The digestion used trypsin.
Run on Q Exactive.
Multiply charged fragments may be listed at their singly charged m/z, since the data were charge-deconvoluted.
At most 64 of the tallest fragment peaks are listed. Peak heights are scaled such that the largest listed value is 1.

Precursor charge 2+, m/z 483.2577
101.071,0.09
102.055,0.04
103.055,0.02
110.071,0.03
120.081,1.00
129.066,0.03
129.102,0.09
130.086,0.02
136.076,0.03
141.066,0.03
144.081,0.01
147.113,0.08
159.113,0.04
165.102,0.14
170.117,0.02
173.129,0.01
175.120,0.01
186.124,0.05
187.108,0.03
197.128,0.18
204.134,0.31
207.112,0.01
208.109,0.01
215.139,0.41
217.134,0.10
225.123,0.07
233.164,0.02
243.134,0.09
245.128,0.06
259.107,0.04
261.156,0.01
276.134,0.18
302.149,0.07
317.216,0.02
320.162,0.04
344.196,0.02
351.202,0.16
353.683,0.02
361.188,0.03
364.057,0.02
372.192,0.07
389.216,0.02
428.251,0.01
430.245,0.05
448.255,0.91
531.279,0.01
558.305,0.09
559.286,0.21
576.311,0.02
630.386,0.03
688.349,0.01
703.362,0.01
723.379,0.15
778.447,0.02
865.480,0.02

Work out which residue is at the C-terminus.
The residue is lysine (K).

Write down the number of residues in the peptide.
8 residues long.

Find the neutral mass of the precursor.
M = (m/z − 1.00728) × 2 = 964.501 Da.

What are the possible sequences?
ELFQPFGK (99%)

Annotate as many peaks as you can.
immonium Q 101.071, a1 102.055, immonium F 120.081, y1-H2O 129.102, y1-NH3 130.086, y1 147.113, y2-H2O 186.124, y2-NH3 187.108, y2 204.134, a2 215.139, internal PF-CO 217.134, b2-H2O 225.123, b2 243.134, internal PF 245.128, internal FQ 276.134, internal PFG 302.149, y3 351.202, y6-NH3++ 353.683, b3-H2O 372.192, internal LFQ 389.216, y4-H2O 430.245, y4 448.255, y5-NH3 559.286, y5 576.311, y6 723.379

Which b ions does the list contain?
b2.

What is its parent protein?
RNA-binding protein 14 (zgc:77262, Q6P0G2), residues 96 to 103.

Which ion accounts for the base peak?
Identity of m/z 120.081: immonium F - the immonium ion of phenylalanine.